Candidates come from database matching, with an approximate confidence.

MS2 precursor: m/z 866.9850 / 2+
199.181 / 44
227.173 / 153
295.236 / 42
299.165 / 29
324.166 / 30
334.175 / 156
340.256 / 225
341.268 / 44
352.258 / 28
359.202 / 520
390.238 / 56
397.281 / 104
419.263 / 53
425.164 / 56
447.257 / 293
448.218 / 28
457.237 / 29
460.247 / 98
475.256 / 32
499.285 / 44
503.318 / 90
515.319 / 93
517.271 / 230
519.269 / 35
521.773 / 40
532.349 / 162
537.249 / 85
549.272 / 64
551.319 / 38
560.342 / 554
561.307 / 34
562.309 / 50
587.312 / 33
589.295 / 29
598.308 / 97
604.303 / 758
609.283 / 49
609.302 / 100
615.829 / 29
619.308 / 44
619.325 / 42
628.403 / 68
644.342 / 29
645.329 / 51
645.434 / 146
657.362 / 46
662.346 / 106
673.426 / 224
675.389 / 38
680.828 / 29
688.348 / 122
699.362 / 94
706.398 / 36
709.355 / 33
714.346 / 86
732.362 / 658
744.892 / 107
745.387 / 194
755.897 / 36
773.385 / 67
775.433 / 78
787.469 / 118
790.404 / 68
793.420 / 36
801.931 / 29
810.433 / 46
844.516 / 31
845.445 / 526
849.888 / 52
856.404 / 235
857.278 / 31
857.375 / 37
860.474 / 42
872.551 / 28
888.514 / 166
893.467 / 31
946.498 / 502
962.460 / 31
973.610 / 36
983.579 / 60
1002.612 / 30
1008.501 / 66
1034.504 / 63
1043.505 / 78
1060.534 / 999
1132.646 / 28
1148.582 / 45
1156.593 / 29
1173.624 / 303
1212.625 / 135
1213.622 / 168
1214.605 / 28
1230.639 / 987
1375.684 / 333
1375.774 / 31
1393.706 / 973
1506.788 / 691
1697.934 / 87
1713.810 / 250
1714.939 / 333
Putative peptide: LLIYGINTLQSGTPSR (confidence 99%)
PTMs: none
Precursor error: +2.0 ppm
Explained intensity: 76%
Backbone bonds with an ion: 13 of 15
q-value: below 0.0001
Source protein: Ig-like domain-containing protein (A0A8C1J5M0)
Precursor neutral mass: 1731.955 Da
Marked peaks: 199.181: a2 | 227.173: b2 | 334.175: int(IYG) | 340.256: b3 | 359.202: y3 | 390.238: int(LIY) | 447.257: int(LIYG) | 448.218: int(YGIN) | 457.237: int(NTLQ) | 460.247: y4 | 503.318: b4 | 517.271: y5 | 521.773: y10-H2O(2+) | 532.349: a5 | 560.342: b5 | 587.312: y11(2+) | 604.303: y6 | 615.829: y12(2+) | 645.434: a6 | 673.426: b6 | 688.348: y13-H2O(2+) | 714.346: y7-H2O | 732.362: y7 | 744.892: y14-H2O(2+) | 745.387: y14-NH3(2+) | 787.469: b7 | 801.931: y15-NH3(2+) | 810.433: y15(2+) | 845.445: y8 | 888.514: b8 | 946.498: y9 | 983.579: b9-H2O | 1043.505: y10-NH3 | 1060.534: y10 | 1156.593: y11-NH3 | 1173.624: y11 | 1212.625: y12-H2O | 1213.622: y12-NH3 | 1230.639: y12 | 1375.684: y13-H2O | 1393.706: y13 | 1506.788: y14

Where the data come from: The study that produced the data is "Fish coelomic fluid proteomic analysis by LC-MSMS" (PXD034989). Digested with trypsin. Instrument of acquisition: timsTOF Pro.